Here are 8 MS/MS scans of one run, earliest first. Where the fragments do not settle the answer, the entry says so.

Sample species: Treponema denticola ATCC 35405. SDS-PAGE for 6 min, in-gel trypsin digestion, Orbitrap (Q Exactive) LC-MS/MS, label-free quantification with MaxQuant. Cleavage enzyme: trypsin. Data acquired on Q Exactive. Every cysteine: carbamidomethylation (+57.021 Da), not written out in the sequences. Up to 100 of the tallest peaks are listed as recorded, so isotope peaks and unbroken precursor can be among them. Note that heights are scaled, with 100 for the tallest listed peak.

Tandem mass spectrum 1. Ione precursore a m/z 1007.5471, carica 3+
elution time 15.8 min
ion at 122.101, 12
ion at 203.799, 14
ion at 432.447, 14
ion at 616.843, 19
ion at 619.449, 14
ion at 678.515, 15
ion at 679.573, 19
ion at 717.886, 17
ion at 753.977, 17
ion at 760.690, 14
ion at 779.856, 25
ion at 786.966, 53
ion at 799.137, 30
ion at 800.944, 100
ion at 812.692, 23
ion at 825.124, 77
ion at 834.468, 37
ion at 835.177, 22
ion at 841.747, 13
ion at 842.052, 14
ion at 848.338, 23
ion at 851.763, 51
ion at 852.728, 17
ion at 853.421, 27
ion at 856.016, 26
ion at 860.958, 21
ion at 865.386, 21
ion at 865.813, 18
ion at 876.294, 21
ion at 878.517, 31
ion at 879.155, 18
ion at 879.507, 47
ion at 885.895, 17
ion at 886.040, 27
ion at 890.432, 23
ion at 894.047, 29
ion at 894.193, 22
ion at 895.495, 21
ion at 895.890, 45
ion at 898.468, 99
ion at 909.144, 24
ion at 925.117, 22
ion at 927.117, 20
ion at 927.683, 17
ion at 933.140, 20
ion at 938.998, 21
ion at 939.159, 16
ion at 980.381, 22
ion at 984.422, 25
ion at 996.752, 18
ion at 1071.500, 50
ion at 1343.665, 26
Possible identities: no confident match

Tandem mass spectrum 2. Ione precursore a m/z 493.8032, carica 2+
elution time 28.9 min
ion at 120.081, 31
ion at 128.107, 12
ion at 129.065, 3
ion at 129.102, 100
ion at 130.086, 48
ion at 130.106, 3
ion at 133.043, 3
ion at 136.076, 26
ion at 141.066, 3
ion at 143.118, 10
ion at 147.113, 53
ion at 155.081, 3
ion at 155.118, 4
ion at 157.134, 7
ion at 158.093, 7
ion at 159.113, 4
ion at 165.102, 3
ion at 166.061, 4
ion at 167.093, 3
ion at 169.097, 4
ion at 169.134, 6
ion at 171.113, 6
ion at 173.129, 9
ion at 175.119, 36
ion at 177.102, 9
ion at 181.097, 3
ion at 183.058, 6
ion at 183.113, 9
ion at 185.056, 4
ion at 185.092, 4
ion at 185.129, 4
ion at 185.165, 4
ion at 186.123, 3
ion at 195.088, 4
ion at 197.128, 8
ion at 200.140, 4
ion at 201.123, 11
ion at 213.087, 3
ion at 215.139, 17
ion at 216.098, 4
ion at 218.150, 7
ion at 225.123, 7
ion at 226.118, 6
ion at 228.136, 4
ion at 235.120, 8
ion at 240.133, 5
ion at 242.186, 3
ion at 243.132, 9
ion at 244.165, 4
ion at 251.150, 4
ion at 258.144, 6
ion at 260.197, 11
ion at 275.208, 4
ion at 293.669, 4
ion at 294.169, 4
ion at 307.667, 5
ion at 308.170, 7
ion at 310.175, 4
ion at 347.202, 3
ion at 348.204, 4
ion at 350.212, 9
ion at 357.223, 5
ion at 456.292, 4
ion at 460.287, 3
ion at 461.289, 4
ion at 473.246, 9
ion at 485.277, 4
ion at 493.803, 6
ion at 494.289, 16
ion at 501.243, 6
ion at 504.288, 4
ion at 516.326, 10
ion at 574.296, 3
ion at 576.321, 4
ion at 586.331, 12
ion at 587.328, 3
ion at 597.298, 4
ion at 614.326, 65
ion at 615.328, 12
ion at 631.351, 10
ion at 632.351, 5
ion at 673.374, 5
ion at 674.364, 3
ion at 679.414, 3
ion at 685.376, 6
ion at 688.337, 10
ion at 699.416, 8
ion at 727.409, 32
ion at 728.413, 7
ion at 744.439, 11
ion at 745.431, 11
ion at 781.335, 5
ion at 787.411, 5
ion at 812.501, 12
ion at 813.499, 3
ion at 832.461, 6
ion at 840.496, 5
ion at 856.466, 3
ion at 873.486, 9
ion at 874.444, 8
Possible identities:
1. ISRQEIIK	0.90
Modified residues: none
Source protein: Phosphohexose mutase family protein (TDE_1998, Q73L67)
Residues: 223-230
Fragment ions:
| m/z | ion |
|---|---|
| 129.102 | y1-H2O |
| 130.086 | y1-NH3 |
| 130.106 | y1-H2O isotope |
| 147.113 | y1 |
| 173.129 | a2 |
| 183.113 | b2-H2O |
| 201.123 | b2 |
| 242.186 | y2-H2O |
| 260.197 | y2 |
| 307.667 | b5++ |
| 357.223 | b3 |
| 493.803 | p++ |
| 501.243 | int. SRQE |
| 586.331 | a5 |
| 597.298 | b5-NH3 |
| 614.326 | b5 |
| 615.328 | b5 isotope |
| 699.416 | a6 |
| 727.409 | b6 |
| 728.413 | b6 isotope |
| 812.501 | a7 |
| 813.499 | a7 isotope |
| 840.496 | b7 |

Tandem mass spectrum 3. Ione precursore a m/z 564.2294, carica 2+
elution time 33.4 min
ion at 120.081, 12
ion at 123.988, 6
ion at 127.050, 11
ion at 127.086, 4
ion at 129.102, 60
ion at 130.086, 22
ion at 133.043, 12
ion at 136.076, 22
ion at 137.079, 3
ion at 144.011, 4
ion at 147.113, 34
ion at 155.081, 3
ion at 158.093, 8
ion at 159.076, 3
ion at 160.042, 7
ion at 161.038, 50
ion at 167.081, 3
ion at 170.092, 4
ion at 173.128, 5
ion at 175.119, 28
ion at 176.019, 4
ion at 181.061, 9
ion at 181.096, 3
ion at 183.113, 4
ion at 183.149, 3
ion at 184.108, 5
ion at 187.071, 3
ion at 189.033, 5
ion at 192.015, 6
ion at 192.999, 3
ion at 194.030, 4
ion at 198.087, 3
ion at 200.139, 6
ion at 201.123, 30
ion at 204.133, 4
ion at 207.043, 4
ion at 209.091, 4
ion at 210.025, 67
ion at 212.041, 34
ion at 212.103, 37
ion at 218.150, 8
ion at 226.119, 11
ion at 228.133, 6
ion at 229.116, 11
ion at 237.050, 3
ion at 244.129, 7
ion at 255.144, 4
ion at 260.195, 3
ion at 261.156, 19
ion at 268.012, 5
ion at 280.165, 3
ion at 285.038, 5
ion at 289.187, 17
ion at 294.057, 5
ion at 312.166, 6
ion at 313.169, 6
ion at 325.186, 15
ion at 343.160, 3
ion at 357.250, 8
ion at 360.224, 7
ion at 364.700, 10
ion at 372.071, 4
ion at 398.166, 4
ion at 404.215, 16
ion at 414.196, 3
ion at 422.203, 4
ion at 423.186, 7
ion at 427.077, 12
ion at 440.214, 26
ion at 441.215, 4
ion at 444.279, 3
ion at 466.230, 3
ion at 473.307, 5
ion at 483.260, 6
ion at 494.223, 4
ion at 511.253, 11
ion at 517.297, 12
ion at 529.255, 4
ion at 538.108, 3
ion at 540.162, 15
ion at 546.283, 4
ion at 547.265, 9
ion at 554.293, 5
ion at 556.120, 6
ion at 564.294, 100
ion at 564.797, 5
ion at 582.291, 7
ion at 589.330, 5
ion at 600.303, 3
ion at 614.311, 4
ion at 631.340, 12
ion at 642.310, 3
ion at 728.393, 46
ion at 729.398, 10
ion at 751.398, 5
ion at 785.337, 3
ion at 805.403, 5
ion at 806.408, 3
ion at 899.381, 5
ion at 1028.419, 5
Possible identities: not identified

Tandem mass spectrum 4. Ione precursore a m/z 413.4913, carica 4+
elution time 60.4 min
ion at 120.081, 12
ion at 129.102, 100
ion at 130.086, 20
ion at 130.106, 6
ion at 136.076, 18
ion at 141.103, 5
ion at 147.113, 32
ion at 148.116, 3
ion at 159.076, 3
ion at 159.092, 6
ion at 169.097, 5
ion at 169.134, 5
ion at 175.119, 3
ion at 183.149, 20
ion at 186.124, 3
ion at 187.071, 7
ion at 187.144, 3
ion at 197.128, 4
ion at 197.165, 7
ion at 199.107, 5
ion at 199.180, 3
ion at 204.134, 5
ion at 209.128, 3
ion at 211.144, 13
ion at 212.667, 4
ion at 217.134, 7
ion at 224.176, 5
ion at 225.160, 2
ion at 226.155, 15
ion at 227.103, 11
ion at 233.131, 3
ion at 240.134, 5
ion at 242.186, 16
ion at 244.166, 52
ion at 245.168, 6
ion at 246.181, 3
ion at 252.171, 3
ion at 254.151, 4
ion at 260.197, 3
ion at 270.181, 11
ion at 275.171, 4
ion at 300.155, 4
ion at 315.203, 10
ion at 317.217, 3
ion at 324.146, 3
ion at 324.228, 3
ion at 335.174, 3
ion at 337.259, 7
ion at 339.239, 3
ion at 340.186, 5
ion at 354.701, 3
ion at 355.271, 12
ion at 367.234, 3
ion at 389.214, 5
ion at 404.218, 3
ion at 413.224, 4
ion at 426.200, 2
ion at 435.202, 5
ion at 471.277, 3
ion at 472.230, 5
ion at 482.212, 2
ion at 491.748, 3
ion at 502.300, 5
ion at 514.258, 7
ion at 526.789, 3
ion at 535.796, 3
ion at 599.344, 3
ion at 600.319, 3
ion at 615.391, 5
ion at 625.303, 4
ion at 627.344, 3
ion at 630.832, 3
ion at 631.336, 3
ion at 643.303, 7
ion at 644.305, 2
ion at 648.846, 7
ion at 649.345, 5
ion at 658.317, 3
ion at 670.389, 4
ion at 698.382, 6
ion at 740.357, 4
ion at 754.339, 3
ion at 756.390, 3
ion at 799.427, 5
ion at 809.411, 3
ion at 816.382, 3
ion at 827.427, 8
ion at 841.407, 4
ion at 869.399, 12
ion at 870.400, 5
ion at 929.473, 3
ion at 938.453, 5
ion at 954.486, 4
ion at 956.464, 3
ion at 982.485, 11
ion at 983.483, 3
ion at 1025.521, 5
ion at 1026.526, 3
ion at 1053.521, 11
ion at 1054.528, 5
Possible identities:
1. LKLPEEIRDEIAPK	0.98
Modified residues: none
Source protein: ATP-dependent protease ATPase subunit HslU (hslU, Q73NE3)
Residues: 42-55
Fragment ions:
| m/z | ion |
|---|---|
| 129.102 | y1-H2O |
| 130.086 | y1-NH3 |
| 130.106 | y1-H2O isotope |
| 147.113 | y1 |
| 148.116 | y1 isotope |
| 169.134 | b3-H2O++ |
| 224.176 | b2-H2O |
| 225.160 | b2-NH3 |
| 226.155 | y2-H2O |
| 242.186 | b2 |
| 244.166 | y2 |
| 245.168 | y2 isotope |
| 315.203 | y3 |
| 337.259 | b3-H2O |
| 339.239 | int. KLP |
| 340.186 | int. LPE |
| 355.271 | b3 |
| 471.277 | y8++ |
| 526.789 | y9-H2O++ |
| 535.796 | y9++ |
| 600.319 | y10++ |
| 648.846 | y11++ |
| 649.345 | y11++ isotope |
| 740.357 | int. PEEIRD |

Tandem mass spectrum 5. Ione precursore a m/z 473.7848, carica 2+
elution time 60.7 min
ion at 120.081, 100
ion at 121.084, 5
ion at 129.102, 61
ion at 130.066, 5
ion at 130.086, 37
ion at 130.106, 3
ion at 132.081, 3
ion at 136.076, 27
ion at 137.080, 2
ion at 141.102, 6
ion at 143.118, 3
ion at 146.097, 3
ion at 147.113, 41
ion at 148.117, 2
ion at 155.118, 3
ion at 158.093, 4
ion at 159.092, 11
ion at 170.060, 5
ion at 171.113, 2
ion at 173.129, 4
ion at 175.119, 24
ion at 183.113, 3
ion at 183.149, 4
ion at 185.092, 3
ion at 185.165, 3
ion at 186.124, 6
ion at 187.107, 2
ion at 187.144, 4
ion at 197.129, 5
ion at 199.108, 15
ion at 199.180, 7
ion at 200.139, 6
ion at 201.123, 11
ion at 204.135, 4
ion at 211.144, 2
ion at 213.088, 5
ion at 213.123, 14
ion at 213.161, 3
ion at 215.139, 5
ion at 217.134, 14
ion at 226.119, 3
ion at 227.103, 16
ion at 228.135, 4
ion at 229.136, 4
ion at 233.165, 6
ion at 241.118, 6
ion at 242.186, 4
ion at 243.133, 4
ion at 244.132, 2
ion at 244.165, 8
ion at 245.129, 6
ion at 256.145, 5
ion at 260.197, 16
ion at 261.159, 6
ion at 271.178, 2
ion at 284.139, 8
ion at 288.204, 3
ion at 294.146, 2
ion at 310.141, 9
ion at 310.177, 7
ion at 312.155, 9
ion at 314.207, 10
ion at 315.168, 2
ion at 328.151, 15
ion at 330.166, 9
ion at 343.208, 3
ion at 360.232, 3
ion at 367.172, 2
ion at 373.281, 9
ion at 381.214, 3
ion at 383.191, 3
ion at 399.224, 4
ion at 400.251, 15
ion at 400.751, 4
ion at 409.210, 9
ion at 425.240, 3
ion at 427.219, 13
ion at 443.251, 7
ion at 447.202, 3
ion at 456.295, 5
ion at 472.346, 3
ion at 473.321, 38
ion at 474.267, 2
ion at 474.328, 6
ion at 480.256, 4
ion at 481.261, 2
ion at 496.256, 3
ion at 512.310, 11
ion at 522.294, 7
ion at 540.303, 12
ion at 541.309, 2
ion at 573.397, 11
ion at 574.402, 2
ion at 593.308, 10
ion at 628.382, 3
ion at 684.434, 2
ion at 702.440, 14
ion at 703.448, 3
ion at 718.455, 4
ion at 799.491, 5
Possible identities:
1. FPETVLIK	0.90
Modified residues: none
Source protein: Flavodoxin domain-containing protein (TDE_0261, Q73R31)
Residues: 27-34
Fragment ions:
| m/z | ion |
|---|---|
| 120.081 | immonium F |
| 121.084 | immonium F isotope |
| 129.102 | y1-H2O |
| 130.086 | y1-NH3 |
| 130.106 | y1-H2O isotope |
| 147.113 | y1 |
| 148.117 | y1 isotope |
| 217.134 | a2 |
| 242.186 | y2-H2O |
| 245.129 | b2 |
| 260.197 | y2 |
| 310.141 | int. PET-H2O |
| 312.155 | int. ETV-H2O |
| 314.207 | int. TVL |
| 328.151 | int. PET |
| 330.166 | int. ETV |
| 343.208 | y6-NH3++ |
| 373.281 | y3 |
| 400.251 | y7++ |
| 400.751 | y7++ isotope |
| 427.219 | int. PETV |
| 443.251 | int. ETVL |
| 540.303 | int. PETVL |
| 541.309 | int. PETVL isotope |
| 573.397 | y5 |
| 574.402 | y5 isotope |
| 684.434 | y6-H2O |
| 702.440 | y6 |
| 703.448 | y6 isotope |
| 799.491 | y7 |

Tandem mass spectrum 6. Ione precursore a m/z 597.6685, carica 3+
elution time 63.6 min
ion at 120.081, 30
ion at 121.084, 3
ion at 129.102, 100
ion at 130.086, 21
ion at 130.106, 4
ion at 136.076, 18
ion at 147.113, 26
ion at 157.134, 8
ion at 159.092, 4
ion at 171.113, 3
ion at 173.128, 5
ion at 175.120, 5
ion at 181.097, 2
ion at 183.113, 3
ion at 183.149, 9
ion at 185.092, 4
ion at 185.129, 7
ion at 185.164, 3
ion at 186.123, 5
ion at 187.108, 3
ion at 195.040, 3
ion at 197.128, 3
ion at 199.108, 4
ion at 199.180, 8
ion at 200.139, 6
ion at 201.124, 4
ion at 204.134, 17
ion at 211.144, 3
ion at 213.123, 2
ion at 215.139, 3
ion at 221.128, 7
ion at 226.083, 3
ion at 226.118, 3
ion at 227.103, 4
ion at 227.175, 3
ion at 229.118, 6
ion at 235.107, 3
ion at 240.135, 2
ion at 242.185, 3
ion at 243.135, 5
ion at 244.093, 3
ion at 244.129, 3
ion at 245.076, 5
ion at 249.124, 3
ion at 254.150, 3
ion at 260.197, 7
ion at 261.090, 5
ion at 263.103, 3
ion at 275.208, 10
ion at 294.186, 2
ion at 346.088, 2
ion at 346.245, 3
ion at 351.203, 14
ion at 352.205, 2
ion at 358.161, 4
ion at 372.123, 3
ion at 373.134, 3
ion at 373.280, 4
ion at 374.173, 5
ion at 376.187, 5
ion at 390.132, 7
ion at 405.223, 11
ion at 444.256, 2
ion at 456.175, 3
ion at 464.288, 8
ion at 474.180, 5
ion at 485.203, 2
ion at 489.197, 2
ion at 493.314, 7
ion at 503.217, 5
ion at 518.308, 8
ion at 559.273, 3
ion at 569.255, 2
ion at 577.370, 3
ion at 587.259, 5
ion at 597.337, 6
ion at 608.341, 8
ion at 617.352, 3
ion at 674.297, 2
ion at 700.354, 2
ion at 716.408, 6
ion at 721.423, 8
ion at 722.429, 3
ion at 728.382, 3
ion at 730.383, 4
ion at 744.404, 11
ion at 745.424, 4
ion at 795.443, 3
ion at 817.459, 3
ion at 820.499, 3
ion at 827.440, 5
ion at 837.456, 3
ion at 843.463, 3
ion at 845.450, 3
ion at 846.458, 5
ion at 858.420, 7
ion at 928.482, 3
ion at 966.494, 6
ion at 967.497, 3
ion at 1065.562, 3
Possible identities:
1. IASIKDDDLVIDFAKK	0.99
Modified residues: none
Source protein: Transcription elongation factor GreA (greA, Q73J81)
Residues: 321-336
Fragment ions:
| m/z | ion |
|---|---|
| 120.081 | immonium F |
| 121.084 | immonium F isotope |
| 129.102 | y1-H2O |
| 130.086 | y1-NH3 |
| 130.106 | y1-H2O isotope |
| 147.113 | y1 |
| 157.134 | a2 |
| 185.129 | b2 |
| 254.150 | b3-H2O |
| 275.208 | y2 |
| 346.088 | int. DDD |
| 346.245 | y3 |
| 376.187 | int. IDF |
| 474.180 | int. KDDD |
| 493.314 | y4 |
| 608.341 | y5 |
| 721.423 | y6 |
| 722.429 | y6 isotope |
| 820.499 | y7 |
| 858.420 | b8 |
Apparently also in the isolation window: TFRLPETTTQDELLK [z=3] - b2 249.124, y2 260.197, y3 373.280, b3 405.223, b4 518.308, y5 617.352, b6 744.404, b7 845.450, y7 846.458

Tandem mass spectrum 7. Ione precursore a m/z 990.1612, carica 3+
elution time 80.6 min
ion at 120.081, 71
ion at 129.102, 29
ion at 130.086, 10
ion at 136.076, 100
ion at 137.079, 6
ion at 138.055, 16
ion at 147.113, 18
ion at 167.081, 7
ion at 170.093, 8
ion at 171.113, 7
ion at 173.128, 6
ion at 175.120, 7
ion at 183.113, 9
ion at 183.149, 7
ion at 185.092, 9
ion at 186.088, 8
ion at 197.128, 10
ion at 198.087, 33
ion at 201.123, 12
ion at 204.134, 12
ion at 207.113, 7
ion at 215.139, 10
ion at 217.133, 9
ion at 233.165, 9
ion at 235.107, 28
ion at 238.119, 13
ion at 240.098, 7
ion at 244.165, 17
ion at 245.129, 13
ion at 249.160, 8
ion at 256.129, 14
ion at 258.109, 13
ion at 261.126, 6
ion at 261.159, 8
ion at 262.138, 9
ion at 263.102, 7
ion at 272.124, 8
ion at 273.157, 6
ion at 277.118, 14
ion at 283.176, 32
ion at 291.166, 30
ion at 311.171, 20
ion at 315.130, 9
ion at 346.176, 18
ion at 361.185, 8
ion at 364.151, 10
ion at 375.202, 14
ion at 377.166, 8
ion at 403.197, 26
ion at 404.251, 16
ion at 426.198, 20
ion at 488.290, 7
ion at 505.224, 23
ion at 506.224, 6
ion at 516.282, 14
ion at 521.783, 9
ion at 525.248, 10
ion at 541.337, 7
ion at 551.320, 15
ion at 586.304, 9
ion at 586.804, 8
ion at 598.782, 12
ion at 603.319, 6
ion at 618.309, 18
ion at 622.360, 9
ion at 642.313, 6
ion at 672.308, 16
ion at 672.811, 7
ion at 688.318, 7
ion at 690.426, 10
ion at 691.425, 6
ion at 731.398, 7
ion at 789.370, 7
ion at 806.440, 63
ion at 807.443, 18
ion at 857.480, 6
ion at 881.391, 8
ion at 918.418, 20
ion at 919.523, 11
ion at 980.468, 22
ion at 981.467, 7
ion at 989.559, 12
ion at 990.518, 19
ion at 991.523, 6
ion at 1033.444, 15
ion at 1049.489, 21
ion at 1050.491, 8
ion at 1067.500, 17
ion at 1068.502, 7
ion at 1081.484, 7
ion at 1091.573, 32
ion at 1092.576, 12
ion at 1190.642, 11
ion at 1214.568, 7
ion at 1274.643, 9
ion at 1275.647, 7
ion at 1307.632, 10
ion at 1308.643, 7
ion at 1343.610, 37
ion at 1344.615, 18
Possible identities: no confident match

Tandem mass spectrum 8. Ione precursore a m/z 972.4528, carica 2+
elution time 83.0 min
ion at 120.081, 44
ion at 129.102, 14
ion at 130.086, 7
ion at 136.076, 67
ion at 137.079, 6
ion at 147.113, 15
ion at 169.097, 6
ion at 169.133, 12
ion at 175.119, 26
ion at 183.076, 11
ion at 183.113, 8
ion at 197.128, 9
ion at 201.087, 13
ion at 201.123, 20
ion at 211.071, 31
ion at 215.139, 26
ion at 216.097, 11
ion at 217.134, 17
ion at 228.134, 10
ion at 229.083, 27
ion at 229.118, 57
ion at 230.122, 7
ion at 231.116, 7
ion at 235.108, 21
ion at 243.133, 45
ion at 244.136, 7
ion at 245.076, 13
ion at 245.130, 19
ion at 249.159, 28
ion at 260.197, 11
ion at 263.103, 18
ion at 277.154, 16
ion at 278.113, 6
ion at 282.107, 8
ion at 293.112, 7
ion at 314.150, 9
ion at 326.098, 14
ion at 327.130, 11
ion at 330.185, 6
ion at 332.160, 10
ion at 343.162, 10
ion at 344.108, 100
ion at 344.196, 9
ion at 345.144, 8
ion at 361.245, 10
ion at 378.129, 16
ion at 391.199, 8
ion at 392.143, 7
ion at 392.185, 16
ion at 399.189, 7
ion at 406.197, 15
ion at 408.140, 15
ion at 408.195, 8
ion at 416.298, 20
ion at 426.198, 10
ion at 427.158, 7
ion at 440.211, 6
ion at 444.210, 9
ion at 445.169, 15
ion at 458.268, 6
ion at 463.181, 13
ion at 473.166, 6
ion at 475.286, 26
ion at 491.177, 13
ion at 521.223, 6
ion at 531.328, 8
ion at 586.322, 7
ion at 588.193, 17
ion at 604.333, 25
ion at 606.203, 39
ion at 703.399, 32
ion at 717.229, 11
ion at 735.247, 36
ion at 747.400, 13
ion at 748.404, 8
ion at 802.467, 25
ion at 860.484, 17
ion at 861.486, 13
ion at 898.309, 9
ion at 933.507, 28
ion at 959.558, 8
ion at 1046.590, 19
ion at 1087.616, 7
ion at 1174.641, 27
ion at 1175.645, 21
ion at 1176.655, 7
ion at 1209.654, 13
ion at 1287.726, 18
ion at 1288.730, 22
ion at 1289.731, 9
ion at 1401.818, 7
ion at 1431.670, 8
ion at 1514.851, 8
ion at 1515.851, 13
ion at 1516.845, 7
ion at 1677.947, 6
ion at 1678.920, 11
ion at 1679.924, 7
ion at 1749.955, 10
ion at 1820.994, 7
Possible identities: none found